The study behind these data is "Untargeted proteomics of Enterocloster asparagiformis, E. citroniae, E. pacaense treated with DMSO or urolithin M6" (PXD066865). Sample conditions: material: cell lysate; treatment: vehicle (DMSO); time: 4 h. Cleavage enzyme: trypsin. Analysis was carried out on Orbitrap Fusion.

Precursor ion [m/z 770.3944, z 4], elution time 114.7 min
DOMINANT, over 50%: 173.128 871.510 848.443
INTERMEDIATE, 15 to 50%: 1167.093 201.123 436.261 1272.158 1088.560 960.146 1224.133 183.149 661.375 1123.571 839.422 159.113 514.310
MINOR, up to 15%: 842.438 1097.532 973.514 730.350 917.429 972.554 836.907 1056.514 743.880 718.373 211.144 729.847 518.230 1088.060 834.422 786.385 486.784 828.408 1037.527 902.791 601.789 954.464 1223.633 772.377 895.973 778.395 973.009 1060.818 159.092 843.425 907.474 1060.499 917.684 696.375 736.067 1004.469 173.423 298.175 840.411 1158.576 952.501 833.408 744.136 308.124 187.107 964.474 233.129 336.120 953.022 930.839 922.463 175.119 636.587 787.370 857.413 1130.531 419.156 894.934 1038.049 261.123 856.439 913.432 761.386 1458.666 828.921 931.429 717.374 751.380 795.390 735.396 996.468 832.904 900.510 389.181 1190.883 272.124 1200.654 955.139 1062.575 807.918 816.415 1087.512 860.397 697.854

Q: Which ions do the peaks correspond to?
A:
y1 +R: 175.12
y4 +PNK: 514.31
y5 +F: 661.38
y7 +PI: 871.51
y7++: 436.26
y8 +T: 972.55
y8++: 486.78
y10 +DL: 1200.65
y16++: 973.01
y17++ +E: 1037.53
y18++ +T: 1088.06
y19++ +A: 1123.57
y20++ +S: 1167.09
y20+++: 778.40
y21++ +L: 1223.63
y22++ +P: 1272.16
y22+++: 848.44
y23+++ +Y: 902.79
y25+++ +N[+0.9840]G: 960.15
b2 +TV: 201.12
b8: 833.41
y20-NH3++: 1158.58
b5-H2O: 518.23
b17-NH3++: 931.43
a2: 173.13
internal PL-CO: 183.15
internal PL: 211.14
internal YP-CO: 233.13
internal YP: 261.12
internal VN[+0.9840]G: 272.12
internal PLS: 298.18
internal N[+0.9840]GY: 336.12
y16++ iso1: 973.51
y18++ iso1: 1088.56
y21++ iso1: 1224.13

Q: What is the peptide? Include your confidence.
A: TVN[+0.9840]GYPLSATETRPNFEDLTPIFPNKR
Confidence: highly likely

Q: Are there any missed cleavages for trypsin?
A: 1; cleavage was missed after K26.

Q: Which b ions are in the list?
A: b2 and b8.

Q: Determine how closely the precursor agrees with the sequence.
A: Against the calculated m/z of 770.3937, the error is +0.9 ppm.

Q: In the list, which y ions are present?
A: y1, y4, y5, y7, y8, y10, y16, y17, y18, y19, y20, y21, y22, y23 and y25.